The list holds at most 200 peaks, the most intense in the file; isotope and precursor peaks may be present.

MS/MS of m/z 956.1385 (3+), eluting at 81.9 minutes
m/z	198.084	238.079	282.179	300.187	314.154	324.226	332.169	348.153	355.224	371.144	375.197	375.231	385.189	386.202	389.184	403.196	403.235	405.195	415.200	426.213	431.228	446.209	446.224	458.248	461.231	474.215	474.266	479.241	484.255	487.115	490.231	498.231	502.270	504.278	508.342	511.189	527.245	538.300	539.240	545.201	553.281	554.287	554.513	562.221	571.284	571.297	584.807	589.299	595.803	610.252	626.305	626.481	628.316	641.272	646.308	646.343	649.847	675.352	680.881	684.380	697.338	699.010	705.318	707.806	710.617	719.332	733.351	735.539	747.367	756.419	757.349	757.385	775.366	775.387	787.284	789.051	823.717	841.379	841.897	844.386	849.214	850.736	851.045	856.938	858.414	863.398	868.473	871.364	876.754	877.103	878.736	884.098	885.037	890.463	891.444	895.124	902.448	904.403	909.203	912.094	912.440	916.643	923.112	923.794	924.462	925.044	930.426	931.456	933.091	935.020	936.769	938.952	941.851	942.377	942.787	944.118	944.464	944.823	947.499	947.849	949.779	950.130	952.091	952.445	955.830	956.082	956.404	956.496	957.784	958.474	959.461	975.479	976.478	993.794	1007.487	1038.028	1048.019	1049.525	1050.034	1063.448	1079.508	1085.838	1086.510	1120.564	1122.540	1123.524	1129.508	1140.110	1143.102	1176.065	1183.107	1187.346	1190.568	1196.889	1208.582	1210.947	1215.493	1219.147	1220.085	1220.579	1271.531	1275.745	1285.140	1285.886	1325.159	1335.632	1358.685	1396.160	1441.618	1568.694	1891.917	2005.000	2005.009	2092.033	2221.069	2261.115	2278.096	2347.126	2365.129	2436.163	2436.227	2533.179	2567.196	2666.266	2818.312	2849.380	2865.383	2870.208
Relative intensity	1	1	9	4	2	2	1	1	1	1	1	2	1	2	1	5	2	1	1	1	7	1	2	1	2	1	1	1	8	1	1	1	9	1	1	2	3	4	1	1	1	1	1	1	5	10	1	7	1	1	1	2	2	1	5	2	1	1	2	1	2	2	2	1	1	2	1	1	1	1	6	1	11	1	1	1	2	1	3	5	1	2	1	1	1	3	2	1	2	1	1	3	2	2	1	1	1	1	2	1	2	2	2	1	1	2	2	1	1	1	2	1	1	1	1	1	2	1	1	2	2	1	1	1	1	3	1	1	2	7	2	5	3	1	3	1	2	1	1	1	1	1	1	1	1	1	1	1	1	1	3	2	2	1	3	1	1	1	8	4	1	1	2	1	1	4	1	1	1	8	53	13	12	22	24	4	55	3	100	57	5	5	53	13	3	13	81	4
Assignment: VTVMASGESLPIIMDTVDSSTGHYTVR (0.99)
Modifications: none; Molecular formula: C122H200N32O43S2; Calculated mass: 2865.3888 Da; Error: +1.7 ppm; Order not fixed by the main ion series: P11-I13, D15-D18, S19-G22, T25-R27
Assigned peaks:
| m/z | ion |
|---|---|
| 282.179 | b(3)-H2O |
| 300.187 | b(3) |
| 324.226 | int. LPI |
| 375.231 | y(3) |
| 389.184 | int. VMAS |
| 403.196 | int. TVMA |
| 403.235 | a(4) |
| 431.228 | b(4) |
| 484.255 | b(5)-H2O |
| 502.270 | b(5) |
| 538.300 | y(4) |
| 571.297 | b(6)-H2O |
| 589.299 | b(6) |
| 628.316 | b(7)-H2O |
| 675.352 | y(5) |
| 719.332 | y(13)++ |
| 747.367 | a(8) |
| 757.349 | b(8)-H2O |
| 775.366 | b(8) |
| 844.386 | b(9)-H2O |
| 902.448 | y(8)-H2O |
| 923.112 | y(26)+++ |
| 950.130 | parent-H2O+++ |
| 975.479 | b(10) |
| 976.478 | b(10) M+1 |
| 1007.487 | y(9) |
| 1568.694 | y(14) |
| 1891.917 | y(17) |
| 2005.009 | y(18) |
| 2092.033 | y(19) |
| 2221.069 | y(20) |
| 2278.096 | y(21) |
| 2347.126 | y(22)-H2O |
| 2365.129 | y(22) |
| 2436.163 | y(23) |
| 2567.196 | y(24) |
| 2666.266 | y(25) |

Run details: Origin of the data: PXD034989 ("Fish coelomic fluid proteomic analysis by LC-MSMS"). Cleaved with trypsin. Recorded on timsTOF Pro.